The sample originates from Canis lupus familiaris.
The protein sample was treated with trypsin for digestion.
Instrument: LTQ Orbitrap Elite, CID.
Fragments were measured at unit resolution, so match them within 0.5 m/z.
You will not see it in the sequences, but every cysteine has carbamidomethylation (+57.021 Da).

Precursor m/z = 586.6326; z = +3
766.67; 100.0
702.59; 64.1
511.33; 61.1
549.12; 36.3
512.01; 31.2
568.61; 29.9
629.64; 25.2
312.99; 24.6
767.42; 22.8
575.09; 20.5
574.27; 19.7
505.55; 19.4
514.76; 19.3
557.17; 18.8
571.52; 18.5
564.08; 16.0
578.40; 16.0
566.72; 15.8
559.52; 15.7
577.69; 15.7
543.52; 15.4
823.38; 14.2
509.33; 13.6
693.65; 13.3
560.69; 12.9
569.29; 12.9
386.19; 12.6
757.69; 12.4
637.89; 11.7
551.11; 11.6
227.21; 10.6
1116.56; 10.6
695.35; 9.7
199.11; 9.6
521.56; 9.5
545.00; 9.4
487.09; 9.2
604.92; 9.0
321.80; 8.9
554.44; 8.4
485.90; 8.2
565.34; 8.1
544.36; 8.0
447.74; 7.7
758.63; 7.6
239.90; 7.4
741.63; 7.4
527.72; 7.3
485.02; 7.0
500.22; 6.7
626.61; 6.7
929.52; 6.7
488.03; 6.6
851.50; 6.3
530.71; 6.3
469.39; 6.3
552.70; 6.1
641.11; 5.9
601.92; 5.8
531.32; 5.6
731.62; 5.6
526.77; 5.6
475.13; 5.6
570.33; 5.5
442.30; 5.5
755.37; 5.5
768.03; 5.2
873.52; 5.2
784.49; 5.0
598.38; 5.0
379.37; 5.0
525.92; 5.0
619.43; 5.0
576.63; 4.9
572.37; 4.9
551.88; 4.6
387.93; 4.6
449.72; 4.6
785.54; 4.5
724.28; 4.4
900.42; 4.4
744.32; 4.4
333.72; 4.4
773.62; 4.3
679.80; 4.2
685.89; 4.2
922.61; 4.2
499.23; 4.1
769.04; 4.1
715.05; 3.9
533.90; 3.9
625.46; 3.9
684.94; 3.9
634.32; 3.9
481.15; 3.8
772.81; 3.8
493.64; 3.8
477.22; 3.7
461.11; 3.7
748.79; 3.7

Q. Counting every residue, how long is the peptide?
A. 14 residues in total.

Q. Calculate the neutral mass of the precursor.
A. Neutral mass: 1756.876 Da; formula: (m/z − 1.00728) × 3.

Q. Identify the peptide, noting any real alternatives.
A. LLKEQEMEDQKNPR
Confidence in the match: almost certain, 99%

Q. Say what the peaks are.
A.
* 766.67 = y12^2+
* 702.59 = y11^2+
* 511.33 = y12^3+
* 549.12 = y13^3+
* 823.38 = y13^2+
* 509.33 = y8^2+
* 386.19 = y3
* 637.89 = y10^2+
* 227.21 = b2
* 1116.56 = b9
* 199.11 = a2
* 321.80 = y5^2+

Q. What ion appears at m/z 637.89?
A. m/z 637.89 is y10^2+: the last 10 residues (QEMEDQKNPR), charge 2+.

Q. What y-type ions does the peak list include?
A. y3, y5, y8, y10, y11, y12 and y13.

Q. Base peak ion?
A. m/z 766.67: y12^2+, the last 12 residues (KEQEMEDQKNPR), charge 2+.